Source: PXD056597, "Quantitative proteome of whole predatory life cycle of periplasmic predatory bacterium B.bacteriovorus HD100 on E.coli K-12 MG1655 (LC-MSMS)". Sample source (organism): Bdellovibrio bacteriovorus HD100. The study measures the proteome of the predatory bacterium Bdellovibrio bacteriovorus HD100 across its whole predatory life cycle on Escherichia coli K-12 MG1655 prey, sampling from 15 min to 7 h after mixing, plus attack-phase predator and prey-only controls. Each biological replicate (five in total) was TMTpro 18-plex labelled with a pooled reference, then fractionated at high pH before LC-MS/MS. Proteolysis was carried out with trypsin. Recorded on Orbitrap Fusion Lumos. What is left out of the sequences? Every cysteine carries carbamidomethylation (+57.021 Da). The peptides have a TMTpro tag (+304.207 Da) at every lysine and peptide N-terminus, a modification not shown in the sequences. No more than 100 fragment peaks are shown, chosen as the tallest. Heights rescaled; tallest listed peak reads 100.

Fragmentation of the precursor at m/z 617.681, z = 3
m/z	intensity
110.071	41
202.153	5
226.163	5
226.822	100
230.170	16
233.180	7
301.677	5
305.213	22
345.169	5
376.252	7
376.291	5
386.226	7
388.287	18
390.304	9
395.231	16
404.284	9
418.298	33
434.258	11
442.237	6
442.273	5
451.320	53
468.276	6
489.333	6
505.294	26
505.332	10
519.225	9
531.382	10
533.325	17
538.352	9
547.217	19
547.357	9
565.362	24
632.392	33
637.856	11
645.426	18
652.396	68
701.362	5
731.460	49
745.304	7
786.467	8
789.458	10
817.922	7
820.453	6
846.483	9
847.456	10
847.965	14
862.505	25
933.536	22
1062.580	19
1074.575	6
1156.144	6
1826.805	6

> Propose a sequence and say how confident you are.
LVDVMAEHSNK (0.98)

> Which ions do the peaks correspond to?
[(652.396, "y3"), (451.320, "y1"), (731.460, "b4"), (110.071, "immonium H"), (418.298, "b1"), (632.392, "b3"), (862.505, "b5"), (565.362, "y2"), (933.536, "b6"), (305.213, "whole tag"), (1062.580, "b7"), (395.231, "y4++"), (789.458, "y4"), (390.304, "a1"), (386.226, "y4-H2O++"), (226.163, "y1++")]